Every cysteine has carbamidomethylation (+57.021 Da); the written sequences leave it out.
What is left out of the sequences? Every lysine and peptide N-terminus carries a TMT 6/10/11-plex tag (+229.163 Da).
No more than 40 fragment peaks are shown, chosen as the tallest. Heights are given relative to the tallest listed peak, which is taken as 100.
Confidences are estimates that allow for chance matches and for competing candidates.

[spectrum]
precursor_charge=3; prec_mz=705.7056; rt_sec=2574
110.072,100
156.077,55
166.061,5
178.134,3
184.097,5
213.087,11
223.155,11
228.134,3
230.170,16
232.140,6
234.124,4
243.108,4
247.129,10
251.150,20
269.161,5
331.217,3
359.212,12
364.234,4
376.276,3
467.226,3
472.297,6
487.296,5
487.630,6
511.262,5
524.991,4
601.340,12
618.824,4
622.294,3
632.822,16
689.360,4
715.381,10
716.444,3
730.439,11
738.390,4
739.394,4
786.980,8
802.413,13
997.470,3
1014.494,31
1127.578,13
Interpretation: ELENSPDIHIVQAGNLH
Est. probability: 99%
Runners-up: none
Modifications: only the fixed ones | Formula: C89[13C]4H148N25[15N]O30 | Calculated mass: 2114.0959 Da | Error: -0.4 ppm | Bond coverage: 12 of 16 | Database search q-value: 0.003 | Protein: Myopalladin (Mypn, Q5DTJ9) | Neutral mass: 2114.095 Da | Termini: one end was not made by the enzyme
Annotated peaks: Imm-H 110.072; y1 156.077; b7 1014.494; y2-H2O 251.150; b9^2 632.822; whole tag 230.170; b8 1127.578; b5 802.413; b3 601.340; b1 359.212; internal-PD 213.087; b4 715.381; b2 472.297; y2 269.161; y5 511.262; internal-AGN 243.108; y7 738.390; internal-IHI 364.234; b10^2 689.360; a1 331.217; y6-NH3 622.294; b7-NH3 997.470; internal-VQ 228.134

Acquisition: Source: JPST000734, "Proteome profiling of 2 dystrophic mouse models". Sample: Mus musculus. Recorded for this sample: strain: C57BL/6 background; material: tibialis anterior muscle; health: mixed: healthy and Duchenne muscular dystrophy models; multiplexed genotypes: wild type, mdx, mdx52 (3 mice each); fraction: IEF fraction 52. The sample was digested using trypsin. Fragmentation: HCD; instrument: Q Exactive.